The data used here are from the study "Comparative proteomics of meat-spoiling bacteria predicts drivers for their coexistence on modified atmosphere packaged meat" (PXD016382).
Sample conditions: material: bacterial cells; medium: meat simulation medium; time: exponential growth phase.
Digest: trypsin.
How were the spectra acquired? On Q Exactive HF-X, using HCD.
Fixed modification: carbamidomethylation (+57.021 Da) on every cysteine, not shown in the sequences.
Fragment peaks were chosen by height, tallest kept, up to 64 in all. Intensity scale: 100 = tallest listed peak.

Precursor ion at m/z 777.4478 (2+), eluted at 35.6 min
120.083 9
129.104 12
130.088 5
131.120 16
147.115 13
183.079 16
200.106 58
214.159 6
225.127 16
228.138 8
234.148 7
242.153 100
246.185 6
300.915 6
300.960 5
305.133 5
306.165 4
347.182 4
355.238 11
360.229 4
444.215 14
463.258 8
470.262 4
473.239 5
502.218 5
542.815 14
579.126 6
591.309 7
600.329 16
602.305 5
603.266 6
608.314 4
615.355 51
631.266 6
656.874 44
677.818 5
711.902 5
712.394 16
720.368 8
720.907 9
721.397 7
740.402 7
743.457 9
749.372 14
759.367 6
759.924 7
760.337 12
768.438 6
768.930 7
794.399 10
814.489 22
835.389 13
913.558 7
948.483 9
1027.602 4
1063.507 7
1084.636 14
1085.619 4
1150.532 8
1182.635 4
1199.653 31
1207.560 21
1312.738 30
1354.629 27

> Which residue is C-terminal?
K, lysine.

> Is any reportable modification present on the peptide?
Yes. Modification(s): deamidation on N4.

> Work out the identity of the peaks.
  147.115 y1
  246.185 y2
  360.229 y3
  615.355 y6
  743.457 y7
  814.489 y8
  913.558 y9
  1027.602 y10
  542.815 y11++
  1199.653 y12
  600.329 y12++
  1312.738 y13
  656.874 y13++
  720.907 y14++
  242.153 b2
  355.238 b3
  470.262 b4
  740.402 b7
  129.104 y1-H2O
  130.088 y1-NH3
  1182.635 y12-NH3
  711.902 y14-H2O++
  712.394 y14-NH3++
  225.127 b2-NH3
  214.159 a2
  768.438 precursor-H2O++
  768.930 precursor-NH3++

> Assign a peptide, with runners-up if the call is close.
IQIN[Deamidated]GNVAKPSANVK
Assignment confidence: near certain, 99%